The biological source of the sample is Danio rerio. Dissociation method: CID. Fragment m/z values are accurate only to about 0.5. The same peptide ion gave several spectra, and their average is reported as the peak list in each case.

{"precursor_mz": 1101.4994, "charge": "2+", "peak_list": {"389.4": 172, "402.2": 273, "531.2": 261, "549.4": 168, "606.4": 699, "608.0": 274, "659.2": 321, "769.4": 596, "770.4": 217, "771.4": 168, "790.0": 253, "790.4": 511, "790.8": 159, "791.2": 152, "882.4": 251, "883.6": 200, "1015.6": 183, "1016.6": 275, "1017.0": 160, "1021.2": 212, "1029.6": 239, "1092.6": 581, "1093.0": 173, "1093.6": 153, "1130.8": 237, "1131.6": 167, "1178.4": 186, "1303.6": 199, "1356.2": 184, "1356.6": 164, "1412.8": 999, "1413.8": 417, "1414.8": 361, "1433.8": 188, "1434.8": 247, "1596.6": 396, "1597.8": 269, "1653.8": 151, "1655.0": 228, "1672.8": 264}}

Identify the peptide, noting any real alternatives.
(ac)-MDLEQMGPQTFLYGC(cam)ELK (99%)

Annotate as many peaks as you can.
{"389.4": "y3", "402.2": "b3", "531.2": "b4", "549.4": "y4", "606.4": "y5", "659.2": "b5", "769.4": "y6", "770.4": "y6 M+1", "790.4": "b6", "882.4": "y7", "1029.6": "y8", "1092.6": "parent-H2O(2+)", "1130.8": "y9", "1303.6": "b11-NH3", "1412.8": "y12", "1413.8": "y12 M+1", "1433.8": "b12", "1596.6": "b13", "1653.8": "b14"}

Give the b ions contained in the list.
b3, b4, b5, b6, b12, b13 and b14.

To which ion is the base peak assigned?
m/z 1412.8 is y12: the last 12 residues (GPQTFLYGCELK), charge 1+.